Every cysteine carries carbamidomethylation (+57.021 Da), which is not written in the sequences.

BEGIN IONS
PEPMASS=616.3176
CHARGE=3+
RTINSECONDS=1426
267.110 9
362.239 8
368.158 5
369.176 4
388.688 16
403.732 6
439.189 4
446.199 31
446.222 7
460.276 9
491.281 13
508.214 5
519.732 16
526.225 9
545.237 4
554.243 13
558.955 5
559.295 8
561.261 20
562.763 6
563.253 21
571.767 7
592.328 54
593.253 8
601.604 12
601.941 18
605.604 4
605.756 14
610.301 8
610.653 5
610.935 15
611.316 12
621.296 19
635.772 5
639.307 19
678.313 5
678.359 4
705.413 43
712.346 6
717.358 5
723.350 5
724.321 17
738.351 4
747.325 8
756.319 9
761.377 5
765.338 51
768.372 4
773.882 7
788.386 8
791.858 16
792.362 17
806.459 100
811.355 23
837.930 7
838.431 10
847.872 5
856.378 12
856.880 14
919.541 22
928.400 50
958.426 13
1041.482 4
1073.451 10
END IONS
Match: ATKADDYYITITESKK 99%
PTMs: none
Chemical formula: C82H131N19O29
Matched intensity: 49%
Bond coverage: 9 of 15
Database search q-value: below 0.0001
Neutral mass: 1845.931 Da
Stretches of unproven order: A1-T2, A4-Y7, S14-K16
Assignments: 362.239 is y3, 403.732 is y7++, 446.222 is int TESK, 460.276 is y8++, 491.281 is y4, 558.955 is y14+++, 559.295 is y14+++ iso1, 562.763 is b10-H2O++, 563.253 is b10-NH3++, 571.767 is b10++, 592.328 is y5, 705.413 is y6, 747.325 is b7-H2O, 765.338 is b7, 773.882 is y13++, 806.459 is y7, 837.930 is y14++, 838.431 is y14++ iso1, 919.541 is y8, 928.400 is b8, 1041.482 is b9

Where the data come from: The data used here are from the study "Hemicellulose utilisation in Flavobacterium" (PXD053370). Source organism: Flavobacterium sp. F52. Sample conditions: material: whole cells; medium: minimal A medium with glucose. Peptides were produced with trypsin as the protease. Source instrument: Orbitrap Fusion.